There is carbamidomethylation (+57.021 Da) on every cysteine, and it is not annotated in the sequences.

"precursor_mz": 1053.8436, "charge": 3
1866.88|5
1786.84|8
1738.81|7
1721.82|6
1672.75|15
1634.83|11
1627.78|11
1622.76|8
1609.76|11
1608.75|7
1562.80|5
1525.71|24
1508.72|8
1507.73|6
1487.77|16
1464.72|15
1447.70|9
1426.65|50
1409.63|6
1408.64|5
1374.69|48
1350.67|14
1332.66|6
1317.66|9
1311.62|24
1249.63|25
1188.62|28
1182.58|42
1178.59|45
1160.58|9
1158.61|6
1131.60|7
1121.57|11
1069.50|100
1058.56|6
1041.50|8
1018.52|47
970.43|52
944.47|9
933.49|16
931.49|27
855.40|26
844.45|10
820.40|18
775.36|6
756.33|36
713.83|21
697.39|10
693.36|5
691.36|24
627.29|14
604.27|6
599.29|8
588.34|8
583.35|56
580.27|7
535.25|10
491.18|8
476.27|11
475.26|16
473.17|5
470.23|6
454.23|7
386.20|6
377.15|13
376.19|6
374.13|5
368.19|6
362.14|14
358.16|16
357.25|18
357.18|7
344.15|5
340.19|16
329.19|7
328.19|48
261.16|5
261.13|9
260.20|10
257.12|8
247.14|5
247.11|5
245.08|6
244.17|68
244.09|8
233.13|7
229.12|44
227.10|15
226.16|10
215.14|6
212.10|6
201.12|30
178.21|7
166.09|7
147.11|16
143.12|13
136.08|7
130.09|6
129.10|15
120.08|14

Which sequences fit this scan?
NDFLHEVDVIEDVM[+15.9949]IGEGLSSFNPELPK (confidence 0.99)

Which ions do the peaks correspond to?
120.08 immonium F, 129.10 y1-H2O, 130.09 y1-NH3, 147.11 y1, 201.12 int LS, 212.10 int NP, 226.16 y2-H2O, 227.10 int PE, 229.12 int EV, 233.13 int M[+15.9949]I-CO, 244.09 int GEG, 244.17 y2, 245.08 int ED, 247.11 int VM[+15.9949], 261.13 int M[+15.9949]I, 261.16 int FL, 328.19 int DVI, 329.19 int DVI+i, 340.19 y6-H2O(2+), 344.15 int EVD, 357.18 int IGEG, 357.25 y3, 358.16 int IED, 362.14 int DVM[+15.9949], 376.19 int DFL, 377.15 b3, 454.23 int NPEL, 491.18 int EDVM[+15.9949], 535.25 b9(2+), 583.35 y5, 599.29 a5, 627.29 b5, 697.39 y6, 713.83 b12(2+), 756.33 b6, 844.45 y7, 855.40 b7, 931.49 y8, 970.43 b8, 1018.52 y9, 1041.50 a9, 1069.50 b9, 1131.60 y10, 1182.58 b10, 1188.62 y11, 1311.62 b11, 1317.66 y12, 1374.69 y13, 1408.64 b12-H2O, 1409.63 b12-NH3, 1426.65 b12, 1487.77 y14, 1525.71 b13, 1608.75 b14-CH4SO, 1609.76 b14-CH4SO+i, 1672.75 b14, 1721.82 b15-CH4SO

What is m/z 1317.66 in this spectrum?
The ion observed at m/z 1317.66 is y12. It represents the last 12 residues (EGLSSFNPELPK), charge 1+.

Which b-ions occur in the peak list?
b3, b5, b6, b7, b8, b9, b10, b11, b12, b13 and b14.

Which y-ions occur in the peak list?
y1, y2, y3, y5, y6, y7, y8, y9, y10, y11, y12, y13 and y14.

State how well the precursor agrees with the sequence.
The m/z calculates to 1053.8445, so the error is -0.9 ppm.